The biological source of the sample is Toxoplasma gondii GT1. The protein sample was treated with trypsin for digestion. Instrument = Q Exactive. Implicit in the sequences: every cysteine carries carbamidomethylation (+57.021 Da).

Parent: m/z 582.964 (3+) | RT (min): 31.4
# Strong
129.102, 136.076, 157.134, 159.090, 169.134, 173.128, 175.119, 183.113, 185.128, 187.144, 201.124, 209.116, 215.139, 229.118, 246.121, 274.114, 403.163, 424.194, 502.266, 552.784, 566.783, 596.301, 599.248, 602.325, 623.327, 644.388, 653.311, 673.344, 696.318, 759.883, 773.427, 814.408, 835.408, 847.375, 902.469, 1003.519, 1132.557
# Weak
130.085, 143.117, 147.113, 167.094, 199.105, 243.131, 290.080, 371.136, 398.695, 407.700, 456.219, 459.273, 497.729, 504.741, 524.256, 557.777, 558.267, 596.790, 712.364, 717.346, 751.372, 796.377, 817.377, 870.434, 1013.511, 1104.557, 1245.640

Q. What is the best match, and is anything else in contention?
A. LDSWLETEEGKNVAR - 0.99

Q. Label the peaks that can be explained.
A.
175.119	y1
459.273	y4
644.388	y6
773.427	y7
902.469	y8
1003.519	y9
502.266	y9^2
1132.557	y10
566.783	y10^2
1245.640	y11
623.327	y11^2
759.883	y13^2
229.118	b2
751.372	b13^2
557.777	y10-H2O^2
558.267	y10-NH3^2
201.124	a2
159.090	W immonium

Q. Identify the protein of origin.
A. Glycerate kinase (TGGT1_244150, S7UEM6), residues 38 to 52.

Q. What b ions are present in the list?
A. b2 and b13.

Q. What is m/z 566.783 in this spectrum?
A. The ion y10^2 accounts for m/z 566.783: the last 10 residues (ETEEGKNVAR), charge 2+.